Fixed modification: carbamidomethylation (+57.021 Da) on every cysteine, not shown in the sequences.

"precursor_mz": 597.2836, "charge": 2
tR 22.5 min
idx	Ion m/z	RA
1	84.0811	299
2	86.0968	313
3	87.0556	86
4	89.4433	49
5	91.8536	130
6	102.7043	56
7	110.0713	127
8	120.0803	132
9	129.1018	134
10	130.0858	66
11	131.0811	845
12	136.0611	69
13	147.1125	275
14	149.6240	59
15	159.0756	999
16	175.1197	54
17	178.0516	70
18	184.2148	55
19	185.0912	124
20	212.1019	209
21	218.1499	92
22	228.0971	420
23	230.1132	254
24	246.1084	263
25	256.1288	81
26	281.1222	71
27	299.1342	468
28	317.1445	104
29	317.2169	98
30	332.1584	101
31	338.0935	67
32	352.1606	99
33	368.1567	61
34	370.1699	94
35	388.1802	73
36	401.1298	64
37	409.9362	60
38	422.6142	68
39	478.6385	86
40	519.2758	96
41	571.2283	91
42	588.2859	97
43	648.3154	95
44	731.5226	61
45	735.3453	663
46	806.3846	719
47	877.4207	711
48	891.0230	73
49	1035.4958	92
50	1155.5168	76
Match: SASAAASESDVAK 0.99
Mods: none; Calculated mass: 1192.5572 Da; Precursor error: -3.8 ppm; Explained intensity: 75%; Cleavages seen: 10 of 12; Species: Saccharomyces cerevisiae; Observed mass: 1192.553 Da; Order taken from the database: S1-A2, S9-D10
Peak labels: 147.1125 [y1], 218.1499 [y2], 317.2169 [y3], 519.2758 [y5], 648.3154 [y6], 735.3453 [y7], 806.3846 [y8], 877.4207 [y9], 1035.4958 [y11], 159.0756 [b2], 246.1084 [b3], 317.1445 [b4], 388.1802 [b5], 129.1018 [y1-H2O], 130.0858 [y1-NH3], 228.0971 [b3-H2O], 299.1342 [b4-H2O], 370.1699 [b5-H2O], 131.0811 [a2], 588.2859 [precursor-H2O++], 212.1019 [internal-ASA-H2O], 230.1132 [internal-ASA], 84.0811 [immonium K-NH3]

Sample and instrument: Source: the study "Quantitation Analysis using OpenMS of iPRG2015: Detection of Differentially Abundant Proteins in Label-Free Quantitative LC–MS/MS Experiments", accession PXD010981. The biological material was derived from Saccharomyces cerevisiae. enzyme=trypsin. Mass spectrometer Q Exactive, fragmentation HCD.